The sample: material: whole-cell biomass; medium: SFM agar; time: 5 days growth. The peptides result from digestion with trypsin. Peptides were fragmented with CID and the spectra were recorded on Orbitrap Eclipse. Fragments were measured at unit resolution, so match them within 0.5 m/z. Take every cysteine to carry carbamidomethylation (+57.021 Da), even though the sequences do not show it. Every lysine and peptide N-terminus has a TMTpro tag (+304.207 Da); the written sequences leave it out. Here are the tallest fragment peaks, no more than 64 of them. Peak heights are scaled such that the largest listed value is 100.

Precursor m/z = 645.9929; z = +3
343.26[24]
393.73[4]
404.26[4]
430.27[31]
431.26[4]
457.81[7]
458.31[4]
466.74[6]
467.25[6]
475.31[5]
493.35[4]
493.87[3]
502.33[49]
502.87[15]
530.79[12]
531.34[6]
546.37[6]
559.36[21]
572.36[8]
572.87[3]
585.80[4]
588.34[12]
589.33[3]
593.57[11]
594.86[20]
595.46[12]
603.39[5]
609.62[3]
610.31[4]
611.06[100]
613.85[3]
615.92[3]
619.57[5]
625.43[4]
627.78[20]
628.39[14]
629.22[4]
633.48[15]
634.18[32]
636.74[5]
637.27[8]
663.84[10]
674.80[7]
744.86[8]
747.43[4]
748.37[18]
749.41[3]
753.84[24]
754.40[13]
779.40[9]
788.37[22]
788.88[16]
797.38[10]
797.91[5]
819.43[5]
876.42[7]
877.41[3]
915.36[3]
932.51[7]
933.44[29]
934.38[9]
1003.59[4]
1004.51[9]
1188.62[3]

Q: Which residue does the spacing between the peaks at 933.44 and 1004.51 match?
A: The gap is 71.07, which matches alanine (A), residue mass 71.04.

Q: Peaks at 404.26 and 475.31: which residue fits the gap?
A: The gap amounts to 71.05; the matching residue is alanine (A) at residue mass 71.04.

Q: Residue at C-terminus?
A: Residue: arginine (R).

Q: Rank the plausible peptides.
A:
1. VAAGGSGQAGGACGTSPAR (0.99)

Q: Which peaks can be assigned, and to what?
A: 343.26 = y3+; 404.26 = b1+; 430.27 = y4+; 431.26 = y4+ 13C; 467.25 = y10++; 475.31 = b2+; 493.35 = b9-H2O++; 502.33 = b9++; 502.87 = y11++; 530.79 = b10++; 531.34 = y5+; 546.37 = b3+; 559.36 = b11++; 588.34 = y6+; 589.33 = y6+ 13C; 594.86 = b12++; 595.46 = y13++; 603.39 = b4+; 744.86 = b15-H2O++; 747.43 = b6+; 748.37 = y7+; 749.41 = y7+ 13C; 753.84 = b15++; 788.37 = b16-H2O++; 797.38 = b16++; 819.43 = y8+; 876.42 = y9+; 877.41 = y9+ 13C; 932.51 = b8+; 933.44 = y10+; 934.38 = y10+ 13C; 1003.59 = b9+; 1004.51 = y11+; 1188.62 = b12+